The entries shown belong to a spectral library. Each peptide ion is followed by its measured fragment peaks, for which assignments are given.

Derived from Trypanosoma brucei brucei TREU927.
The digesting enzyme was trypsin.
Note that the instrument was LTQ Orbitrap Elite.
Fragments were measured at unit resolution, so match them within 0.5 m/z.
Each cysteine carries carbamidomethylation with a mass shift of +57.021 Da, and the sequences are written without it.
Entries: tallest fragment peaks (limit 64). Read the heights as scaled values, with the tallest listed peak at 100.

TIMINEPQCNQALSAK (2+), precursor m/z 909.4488
305.2 | 4 y3
341.2 | 3
346.1 | 4 b3
441.3 | 2 b4-H2O
459.3 | 3 b4
488.2 | 2
489.4 | 3 y5
555.4 | 2 b5-H2O
556.4 | 3 b5-NH3
558.7 | 7
559.3 | 2
571.1 | 3
572.3 | 2
573.4 | 3 b5
589.3 | 3
617.5 | 2 y6
666.5 | 3
667.4 | 3
680.4 | 5 y12++
684.5 | 11 b6-H2O
685.4 | 4
702.4 | 11 b6
728.1 | 3
731.5 | 3 y7
737.0 | 11 y13++
753.6 | 10
754.5 | 3
759.4 | 2
793.6 | 3
802.5 | 20 y14++
827.4 | 2
830.1 | 4
836.1 | 2
848.2 | 2
881.7 | 2
887.5 | 12
891.2 | 11
892.1 | 7
900.2 | 4
901.0 | 3
947.7 | 2
1019.8 | 2
1059.6 | 2
1064.8 | 2
1098.7 | 2 y10-H2O
1099.7 | 2
1116.6 | 100 y10
1117.7 | 6 y10 isotope
1191.6 | 3
1227.8 | 2 y11-H2O
1245.6 | 20 y11
1246.6 | 3 y11 isotope
1329.8 | 3
1359.9 | 25 y12
1383.8 | 2 b12-NH3
1400.6 | 2 b12
1472.8 | 4 y13
1476.8 | 2
1477.9 | 2
1496.8 | 2 b13-NH3
1513.9 | 7
1515.1 | 2
1600.8 | 2 b14
1671.9 | 2 b15
ID confidence: 99%